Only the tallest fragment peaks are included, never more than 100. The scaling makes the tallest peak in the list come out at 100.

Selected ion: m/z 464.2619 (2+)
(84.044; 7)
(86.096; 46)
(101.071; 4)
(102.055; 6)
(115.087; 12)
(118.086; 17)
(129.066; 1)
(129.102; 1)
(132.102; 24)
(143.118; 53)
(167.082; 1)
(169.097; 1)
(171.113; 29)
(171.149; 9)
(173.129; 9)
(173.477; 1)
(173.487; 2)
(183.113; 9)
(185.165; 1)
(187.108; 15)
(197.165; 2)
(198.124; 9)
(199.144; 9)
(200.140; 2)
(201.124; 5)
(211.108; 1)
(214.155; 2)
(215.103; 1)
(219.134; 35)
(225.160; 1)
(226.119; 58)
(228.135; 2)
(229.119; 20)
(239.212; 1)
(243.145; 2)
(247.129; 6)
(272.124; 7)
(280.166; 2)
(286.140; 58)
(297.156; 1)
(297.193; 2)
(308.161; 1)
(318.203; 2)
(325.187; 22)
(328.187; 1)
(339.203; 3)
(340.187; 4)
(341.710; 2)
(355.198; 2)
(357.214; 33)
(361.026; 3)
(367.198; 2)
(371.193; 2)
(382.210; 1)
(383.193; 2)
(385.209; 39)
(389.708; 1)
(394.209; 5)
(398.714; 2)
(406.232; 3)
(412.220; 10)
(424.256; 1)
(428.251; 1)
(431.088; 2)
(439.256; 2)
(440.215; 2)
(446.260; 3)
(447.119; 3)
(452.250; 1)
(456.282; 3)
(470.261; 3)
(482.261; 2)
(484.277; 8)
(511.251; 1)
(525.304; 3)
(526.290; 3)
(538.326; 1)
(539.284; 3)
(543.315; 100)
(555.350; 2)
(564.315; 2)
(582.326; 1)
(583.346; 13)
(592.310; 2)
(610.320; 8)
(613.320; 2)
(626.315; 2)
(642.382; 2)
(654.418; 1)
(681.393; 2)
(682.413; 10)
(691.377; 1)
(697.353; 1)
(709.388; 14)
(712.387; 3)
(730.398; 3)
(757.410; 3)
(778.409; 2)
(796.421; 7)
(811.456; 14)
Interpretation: GLDVPQVSL (0.99)
Calculated monoisotopic mass: 926.5073 Da
Matched intensity: 74%
Backbone bonds with an ion: 7 of 8
Protein: Eukaryotic initiation factor 4A-III (EIF4A3, P38919)
Order taken from the database: G1-L2
Ions assigned: 84.044 = immonium Q-NH3, 86.096 = immonium L/I, 101.071 = immonium Q, 132.102 = y1, 143.118 = a2, 169.097 = internal-VS-H2O, 171.113 = b2, 187.108 = internal-VS, 198.124 = internal-PQ-CO, 200.140 = internal-QV-CO, 201.124 = y2-H2O, 215.103 = internal-DV, 219.134 = y2, 226.119 = internal-PQ, 228.135 = internal-QV, 229.119 = internal-LD, 286.140 = b3, 318.203 = y3, 325.187 = internal-VPQ, 328.187 = internal-LDV, 357.214 = a4, 367.198 = b4-H2O, 385.209 = b4, 412.220 = internal-PQVS, 424.256 = internal-VPQV, 428.251 = y4-H2O, 440.215 = internal-DVPQ, 446.260 = y4, 482.261 = b5, 525.304 = y5-H2O, 526.290 = y5-NH3, 543.315 = y5, 582.326 = a6, 592.310 = b6-H2O, 610.320 = b6, 642.382 = y6, 681.393 = a7, 691.377 = b7-H2O, 709.388 = b7, 757.410 = y7, 778.409 = b8-H2O, 796.421 = b8
Probable co-eluting peptide: VVVGDLVEV/2 at m/z 464.77, with 118.086 = y1, 199.144 = b2, 247.129 = y2, 470.261 = b5, 583.346 = b6, 682.413 = b7, 730.398 = y7, 811.456 = b8

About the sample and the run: The specimen is from Homo sapiens. HLA-I complexes from SK-N-MC/HLA-A*02:01 cells were immunoprecipitated (bb7.2 then w6/32) and acid-eluted. Peptides were fractionated on monolithic C18 RP-HPLC into pools, then analysed label-free on an Orbitrap Fusion. Experimental condition: run type: fraction series; strain: SK-N-MC expressing HLA-A*02:01; material: cells; health: Ewing sarcoma; treatment: interferon gamma; dose: 100 IU/mL; time: 24 h; extract: HLA class I peptides (bb7.2 immunoprecipitation); fraction: 3. Prep note: protease digestion skipped. Instrument used: Orbitrap Fusion. Fragmentation used: HCD.